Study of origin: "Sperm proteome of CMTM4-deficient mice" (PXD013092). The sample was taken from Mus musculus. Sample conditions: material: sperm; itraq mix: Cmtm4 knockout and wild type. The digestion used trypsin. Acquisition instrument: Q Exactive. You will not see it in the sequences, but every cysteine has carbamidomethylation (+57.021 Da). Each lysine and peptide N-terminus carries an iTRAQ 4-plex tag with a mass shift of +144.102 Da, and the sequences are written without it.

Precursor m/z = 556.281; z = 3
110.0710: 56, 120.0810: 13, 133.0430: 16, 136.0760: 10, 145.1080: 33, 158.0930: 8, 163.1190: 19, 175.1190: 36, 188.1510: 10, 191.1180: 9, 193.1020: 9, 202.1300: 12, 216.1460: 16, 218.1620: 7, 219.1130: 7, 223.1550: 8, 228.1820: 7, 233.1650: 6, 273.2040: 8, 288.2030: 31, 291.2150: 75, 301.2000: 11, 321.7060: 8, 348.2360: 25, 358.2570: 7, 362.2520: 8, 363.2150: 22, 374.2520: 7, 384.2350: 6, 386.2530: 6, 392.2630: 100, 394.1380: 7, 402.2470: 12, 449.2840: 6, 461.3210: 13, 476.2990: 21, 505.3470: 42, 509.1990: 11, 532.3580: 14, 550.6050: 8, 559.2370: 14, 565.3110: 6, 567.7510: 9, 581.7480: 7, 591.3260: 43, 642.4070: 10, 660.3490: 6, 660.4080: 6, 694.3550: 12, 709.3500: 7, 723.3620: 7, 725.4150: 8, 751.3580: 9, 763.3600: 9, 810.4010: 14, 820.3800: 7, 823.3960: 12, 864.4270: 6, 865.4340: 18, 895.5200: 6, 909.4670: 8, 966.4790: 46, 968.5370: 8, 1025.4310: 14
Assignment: AFIDCCNHITK
Confidence: 0.99
Not ruled out: none
PTMs: only the fixed ones | Elemental formula: C66[13C]6H115N19[15N]2O20S2 | Matched intensity: 51% | Bond coverage: 9 of 10 | Protein match: Complement C3 (C3, P01027) | Position in protein: 723-733 | Observed mass: 1665.821 Da | Order not fixed by the main ion series: C6-N7
Peak labels: 392.2630 y(2); 291.2150 y(1); 110.0710 imm(H); 591.3260 b(4); 505.3470 y(3); 145.1080 cleaved tag; 363.2150 b(2); 476.2990 b(3); 216.1460 b(1); 133.0430 imm(C(cam)); 1025.4310 b(7); 120.0810 imm(F); 188.1510 a(1); 642.4070 y(4); 751.3580 b(5); 273.2040 y(1)-H2O; 321.7060 y(4)^2+; 550.6050 precursor-NH3^3+; 374.2520 y(2)-H2O; 581.7480 b(8)^2+; 723.3620 a(5)